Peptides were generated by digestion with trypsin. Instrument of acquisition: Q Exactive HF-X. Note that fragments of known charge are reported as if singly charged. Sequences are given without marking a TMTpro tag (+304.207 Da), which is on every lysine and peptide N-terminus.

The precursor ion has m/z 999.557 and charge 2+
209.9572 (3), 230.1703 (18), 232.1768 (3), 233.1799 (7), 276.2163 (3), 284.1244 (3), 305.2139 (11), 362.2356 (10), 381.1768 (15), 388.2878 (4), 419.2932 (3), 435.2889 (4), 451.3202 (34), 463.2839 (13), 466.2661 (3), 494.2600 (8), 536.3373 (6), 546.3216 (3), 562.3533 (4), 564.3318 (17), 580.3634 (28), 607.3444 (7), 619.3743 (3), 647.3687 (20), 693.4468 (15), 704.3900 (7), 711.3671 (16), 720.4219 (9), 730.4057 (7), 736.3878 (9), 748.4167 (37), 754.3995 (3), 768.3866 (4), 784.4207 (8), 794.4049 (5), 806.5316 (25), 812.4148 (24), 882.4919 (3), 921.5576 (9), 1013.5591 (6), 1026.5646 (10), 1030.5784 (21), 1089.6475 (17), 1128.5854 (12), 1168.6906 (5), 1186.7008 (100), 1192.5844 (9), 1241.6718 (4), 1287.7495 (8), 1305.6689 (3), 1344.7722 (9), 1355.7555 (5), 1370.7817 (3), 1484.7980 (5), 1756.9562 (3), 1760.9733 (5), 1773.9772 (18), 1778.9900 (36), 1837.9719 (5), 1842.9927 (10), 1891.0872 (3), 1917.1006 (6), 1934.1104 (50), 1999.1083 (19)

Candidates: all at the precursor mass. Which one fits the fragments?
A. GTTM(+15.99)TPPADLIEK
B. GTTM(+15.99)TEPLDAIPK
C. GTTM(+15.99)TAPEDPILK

A
Count of matched b and y ions: 15 for A, 8 for B and 8 for C.

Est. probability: 99%
Annotated peaks:
* 451.3202 = y1
* 580.3634 = y2
* 693.4468 = y3
* 806.5316 = y4
* 921.5576 = y5
* 1089.6475 = y7
* 1186.7008 = y8
* 1287.7495 = y9
* 362.2356 = b1
* 463.2839 = b2
* 564.3318 = b3
* 711.3671 = b4
* 812.4148 = b5
* 1192.5844 = b9
* 1305.6689 = b10
* 562.3533 = y2-H2O
* 1168.6906 = y8-H2O
* 1370.7817 = y10-CH4SO
* 546.3216 = b3-H2O
* 647.3687 = b4-CH4SO
* 748.4167 = b5-CH4SO
* 794.4049 = b5-H2O
* 1013.5591 = b8-CH4SO
* 1128.5854 = b9-CH4SO
* 1241.6718 = b10-CH4SO
* 435.2889 = a2
* 536.3373 = a3
* 784.4207 = a5
* 284.1244 = PAD internal
* 381.1768 = PPAD internal
* 494.2600 = PPADL internal
* 607.3444 = PPADLI internal
* 305.2139 = cleaved tag